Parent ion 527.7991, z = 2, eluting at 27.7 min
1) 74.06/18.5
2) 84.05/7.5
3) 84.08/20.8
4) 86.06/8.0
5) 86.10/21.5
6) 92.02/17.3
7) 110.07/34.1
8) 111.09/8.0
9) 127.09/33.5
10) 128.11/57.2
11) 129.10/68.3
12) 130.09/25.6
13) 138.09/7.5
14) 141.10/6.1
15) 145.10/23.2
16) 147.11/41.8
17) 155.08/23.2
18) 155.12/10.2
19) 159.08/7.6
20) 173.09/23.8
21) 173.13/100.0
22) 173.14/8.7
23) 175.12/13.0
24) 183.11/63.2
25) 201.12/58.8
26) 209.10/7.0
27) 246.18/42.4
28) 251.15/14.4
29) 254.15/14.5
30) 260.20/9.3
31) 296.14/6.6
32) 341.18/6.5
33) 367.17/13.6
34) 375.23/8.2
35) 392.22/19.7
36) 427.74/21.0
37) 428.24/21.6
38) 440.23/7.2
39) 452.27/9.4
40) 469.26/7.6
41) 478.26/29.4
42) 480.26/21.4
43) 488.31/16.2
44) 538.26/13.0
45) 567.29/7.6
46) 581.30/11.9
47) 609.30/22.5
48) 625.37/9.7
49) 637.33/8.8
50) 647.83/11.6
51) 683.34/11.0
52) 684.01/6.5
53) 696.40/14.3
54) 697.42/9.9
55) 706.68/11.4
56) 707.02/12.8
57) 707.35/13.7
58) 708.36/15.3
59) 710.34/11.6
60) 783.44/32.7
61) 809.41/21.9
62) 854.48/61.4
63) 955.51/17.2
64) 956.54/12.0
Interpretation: VTASAHLEVK (0.99)
Elemental formula: C46H79N13O15
Monoisotopic mass: 1053.5819 Da
Matched intensity: 71%
Cleavages seen: 9 of 9
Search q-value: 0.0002
Stretches of unproven order: none
Fragment ions:
74.06 → T immonium
84.05 → E-H2O immonium
84.08 → K-NH3 immonium
86.10 → L/I immonium
110.07 → H immonium
129.10 → y1-H2O
130.09 → y1-NH3
145.10 → int TA-CO
147.11 → y1
155.08 → int TA-H2O
159.08 → int AS
173.09 → int TA
173.13 → a2
183.11 → b2-H2O
201.12 → b2
209.10 → int AH
246.18 → y2
251.15 → int HL
254.15 → b3-H2O
296.14 → int SAH
341.18 → b4-H2O
367.17 → int ASAH
375.23 → y3
392.22 → y7++
427.74 → y8++
428.24 → y8++ isotope
469.26 → y9-H2O++
478.26 → y9++
488.31 → y4
567.29 → b6
625.37 → y5
696.40 → y6
783.44 → y7
809.41 → b8
854.48 → y8
955.51 → y9

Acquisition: organism=Sus scrofa domesticus. Sample details: material: decellularized heart extracellular matrix hydrogel. The enzyme used for digestion was trypsin. Setup: Q Exactive HF, HCD.